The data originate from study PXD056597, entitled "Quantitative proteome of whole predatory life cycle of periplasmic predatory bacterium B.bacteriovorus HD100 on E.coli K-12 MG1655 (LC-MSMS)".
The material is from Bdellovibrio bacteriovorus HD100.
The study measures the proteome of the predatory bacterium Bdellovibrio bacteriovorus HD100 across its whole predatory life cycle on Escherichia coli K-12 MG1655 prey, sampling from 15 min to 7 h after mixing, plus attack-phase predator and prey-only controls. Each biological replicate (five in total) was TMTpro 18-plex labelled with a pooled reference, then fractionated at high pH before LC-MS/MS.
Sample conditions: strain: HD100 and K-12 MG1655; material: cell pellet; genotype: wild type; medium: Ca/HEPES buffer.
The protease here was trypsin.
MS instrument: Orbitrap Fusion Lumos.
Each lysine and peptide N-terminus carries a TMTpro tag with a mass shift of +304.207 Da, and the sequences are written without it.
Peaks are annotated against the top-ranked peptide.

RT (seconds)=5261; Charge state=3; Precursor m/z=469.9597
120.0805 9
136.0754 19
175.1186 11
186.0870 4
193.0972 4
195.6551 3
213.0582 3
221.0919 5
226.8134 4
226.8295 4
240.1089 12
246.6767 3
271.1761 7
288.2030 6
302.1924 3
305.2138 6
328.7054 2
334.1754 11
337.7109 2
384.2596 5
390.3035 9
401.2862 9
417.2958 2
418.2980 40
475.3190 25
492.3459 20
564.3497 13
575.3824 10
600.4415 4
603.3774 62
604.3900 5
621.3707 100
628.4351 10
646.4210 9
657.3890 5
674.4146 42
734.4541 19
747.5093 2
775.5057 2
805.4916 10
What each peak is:
mz,ion
136.0754,immonium Y
175.1186,y1
186.0870,internal GQ
193.0972,internal GY-CO
221.0919,internal GY
271.1761,y2-NH3
288.2030,y2
305.2138,whole tag
334.1754,internal IGY
384.2596,y3-NH3
390.3035,a1
401.2862,y3
418.2980,b1
475.3190,b2
564.3497,y4
575.3824,a3
603.3774,b3
621.3707,y5
646.4210,a4
657.3890,b4-NH3
674.4146,b4
734.4541,y6
805.4916,y7
Best hit: IGQAIGYLLR
Match confidence: near certain
Theoretical neutral mass: 1406.8570 Da; Matched intensity: 83%; Species: Bdellovibrio bacteriovorus; Residues whose order the peaks leave open: none